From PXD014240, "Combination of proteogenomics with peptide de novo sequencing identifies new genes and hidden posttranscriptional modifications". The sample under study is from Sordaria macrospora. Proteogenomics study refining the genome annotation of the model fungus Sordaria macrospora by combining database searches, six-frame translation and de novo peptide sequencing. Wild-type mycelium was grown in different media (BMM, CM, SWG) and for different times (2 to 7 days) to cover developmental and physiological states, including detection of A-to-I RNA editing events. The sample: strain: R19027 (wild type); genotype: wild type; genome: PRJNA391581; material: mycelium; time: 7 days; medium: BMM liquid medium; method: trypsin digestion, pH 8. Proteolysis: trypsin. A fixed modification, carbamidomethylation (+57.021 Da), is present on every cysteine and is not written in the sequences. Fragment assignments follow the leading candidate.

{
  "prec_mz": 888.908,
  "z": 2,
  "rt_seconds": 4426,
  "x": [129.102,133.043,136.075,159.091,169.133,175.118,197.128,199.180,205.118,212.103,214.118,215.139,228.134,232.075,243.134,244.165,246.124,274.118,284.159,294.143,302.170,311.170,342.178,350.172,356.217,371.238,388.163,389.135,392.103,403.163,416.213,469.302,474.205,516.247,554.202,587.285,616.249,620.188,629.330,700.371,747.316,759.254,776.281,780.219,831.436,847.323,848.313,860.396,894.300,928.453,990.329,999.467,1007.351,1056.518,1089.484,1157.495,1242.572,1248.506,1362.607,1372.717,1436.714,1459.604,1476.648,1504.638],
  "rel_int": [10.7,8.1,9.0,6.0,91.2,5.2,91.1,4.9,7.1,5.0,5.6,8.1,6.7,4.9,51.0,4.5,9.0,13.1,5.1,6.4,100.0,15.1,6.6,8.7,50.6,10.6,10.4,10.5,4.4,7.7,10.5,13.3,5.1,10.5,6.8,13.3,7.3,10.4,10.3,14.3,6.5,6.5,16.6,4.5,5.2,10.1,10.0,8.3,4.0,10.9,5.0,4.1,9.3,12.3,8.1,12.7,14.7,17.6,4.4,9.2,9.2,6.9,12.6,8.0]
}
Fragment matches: {"205.12": "y2 +VS", "302.17": "y3 +P", "416.21": "y4 +N", "243.13": "b2 +IE", "356.22": "b3 +L", "469.30": "b4 +L", "629.33": "b5 +C", "700.37": "b6 +A", "860.40": "b7 +C", "1248.51": "b11", "284.16": "y3-H2O", "215.14": "a2", "311.17": "internal NPV", "388.16": "internal NCL", "392.10": "internal CAC", "516.25": "internal ELLC", "133.04": "imm C(cam)"}
Plausible peptides:
- IELLCACGGNCLNPVS	99%
Formula: C72H121N21O25S3
Source protein: Uncharacterized protein (SMACR_07978, A0A8S8ZTL5)
Residues: 214-229
Taxon: Sordaria macrospora
Measured neutral mass: 1775.801 Da